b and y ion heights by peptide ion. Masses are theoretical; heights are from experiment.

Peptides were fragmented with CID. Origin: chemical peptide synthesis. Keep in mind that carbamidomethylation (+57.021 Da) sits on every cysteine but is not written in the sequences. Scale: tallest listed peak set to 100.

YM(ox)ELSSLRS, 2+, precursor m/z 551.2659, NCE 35
[
262.151/8 (y2)
311.106/32 (b2)
375.235/6 (y3)
440.149/23 (b3)
462.267/29 (y4)
469.734/9 (y8^2)
498.745/64 (b8^2)
640.265/5 (b5)
662.383/29 (y6)
727.297/1 (b6)
791.426/100 (y7)
840.381/2 (b7)
938.461/3 (y8)
]

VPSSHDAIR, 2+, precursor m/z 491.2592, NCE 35
[
175.119/4 (y1)
197.128/3 (b2)
284.160/1 (b3)
288.203/1 (y2)
306.167/4 (y5^2)
347.661/1 (b7^2)
349.683/7 (y6^2)
359.240/7 (y3)
371.193/1 (b4)
393.199/15 (y7^2)
441.725/100 (y8^2)
474.267/10 (y4)
508.251/2 (b5)
611.326/8 (y5)
623.278/4 (b6)
698.358/7 (y6)
785.390/21 (y7)
807.400/4 (b8)
882.443/3 (y8)
]

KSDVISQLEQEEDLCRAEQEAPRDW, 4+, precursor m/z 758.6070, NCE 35
[
287.143/4 (y4^2)
387.182/2 (y6^2)
430.230/3 (b4)
451.212/3 (y7^2)
476.225/1 (y3)
500.769/3 (b9^2)
515.733/3 (y8^2)
543.314/12 (b5)
551.252/1 (y9^2)
564.798/4 (b10^2)
573.278/100 (y4)
592.265/2 (y14^3)
629.302/15 (y10^2)
630.346/7 (b6)
635.279/2 (y15^3)
644.315/26 (y5)
667.990/5 (b17^3)
677.966/10 (y16^3)
693.841/11 (b12^2)
709.318/17 (y11^2)
711.004/20 (b18^3)
720.980/2 (y17^3)
765.860/4 (y12^2)
773.358/12 (y6)
796.704/99 (b20^3)
801.361/2 (y19^3)
807.896/11 (b14^2)
820.383/80 (b21^3)
823.373/18 (y13^2)
830.371/5 (y20^3)
852.734/1 (b22^3)
871.488/7 (b8)
887.894/33 (y14^2)
901.416/11 (y7)
904.768/5 (b23^3)
943.110/12 (b24^3)
952.416/15 (y15^2)
965.962/14 (b16^2)
968.442/1 (y24^3)
1000.531/8 (b9)
1001.481/31 (b17^2)
1016.445/15 (y16^2)
1030.459/2 (y8)
1066.002/41 (b18^2)
1080.966/6 (y17^2)
1101.496/1 (y9)
1128.589/3 (b10)
1130.031/6 (b19^2)
1137.508/3 (y18^2)
1194.553/11 (b20^2)
1230.071/5 (b21^2)
]

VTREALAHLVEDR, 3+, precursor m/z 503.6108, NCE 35
[
175.119/17 (y1)
290.146/35 (y2)
357.224/3 (b3)
384.704/39 (y6^2)
419.188/21 (y3)
420.222/10 (y7^2)
439.746/100 (b8^2)
476.764/2 (y8^2)
486.267/9 (b4)
496.288/67 (b9^2)
512.283/3 (y9^2)
518.257/92 (y4)
545.822/20 (b10^2)
557.304/4 (b5)
576.804/2 (y10^2)
610.343/39 (b11^2)
631.341/100 (y5)
654.855/1 (y11^2)
667.857/34 (b12^2)
670.388/14 (b6)
705.378/4 (y12^2)
741.425/78 (b7)
768.400/8 (y6)
839.437/2 (y7)
878.484/9 (b8)
]

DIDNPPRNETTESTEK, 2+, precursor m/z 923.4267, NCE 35
[
377.203/2 (y3)
464.235/8 (y4)
593.278/1 (y5)
652.294/2 (b6)
694.836/25 (y12^2)
735.329/1 (b13^2)
751.858/100 (y13^2)
795.373/3 (y7)
808.395/2 (b7)
809.371/6 (y14^2)
865.913/31 (y15^2)
1038.459/2 (y9)
1051.480/5 (b9)
1152.528/4 (b10)
1253.576/3 (b11)
1291.612/3 (y11)
1382.618/12 (b12)
1388.665/5 (y12)
1469.650/3 (b13)
1570.698/2 (b14)
1699.741/7 (b15)
]

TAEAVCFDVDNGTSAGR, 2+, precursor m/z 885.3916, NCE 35
[
302.135/4 (b3)
303.178/8 (y3)
373.172/18 (b4)
389.178/1 (y8^2)
390.210/19 (y4)
472.240/29 (b5)
491.257/10 (y5)
496.226/2 (y10^2)
548.279/25 (y6)
569.760/2 (y11^2)
632.271/16 (b6)
649.775/9 (y12^2)
662.322/26 (y7)
699.309/2 (y13^2)
734.828/11 (y14^2)
777.349/69 (y8)
779.339/18 (b7)
799.349/13 (y15^2)
834.868/4 (y16^2)
876.417/100 (y9)
894.366/7 (b8)
991.444/44 (y10)
993.435/31 (b9)
1108.462/13 (b10)
1138.512/43 (y11)
1222.505/13 (b11)
1279.526/6 (b12)
1298.543/82 (y12)
1380.574/10 (b13)
1397.611/19 (y13)
1467.606/7 (b14)
1468.649/10 (y14)
1538.643/8 (b15)
1595.664/2 (b16)
]

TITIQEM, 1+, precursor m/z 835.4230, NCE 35
[
279.101/3 (y2)
316.187/9 (b3)
407.159/52 (y3)
429.271/15 (b4)
520.244/13 (y4)
557.329/50 (b5)
621.291/53 (y5)
686.372/100 (b6)
734.375/2 (y6)
]

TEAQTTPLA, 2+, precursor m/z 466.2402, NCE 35
[
203.139/6 (y2)
231.098/4 (b2)
300.192/100 (y3)
302.135/2 (b3)
401.239/52 (y4)
430.193/32 (b4)
502.287/15 (y5)
531.241/39 (b5)
630.346/4 (y6)
632.289/75 (b6)
701.383/4 (y7)
729.341/15 (b7)
842.425/18 (b8)
]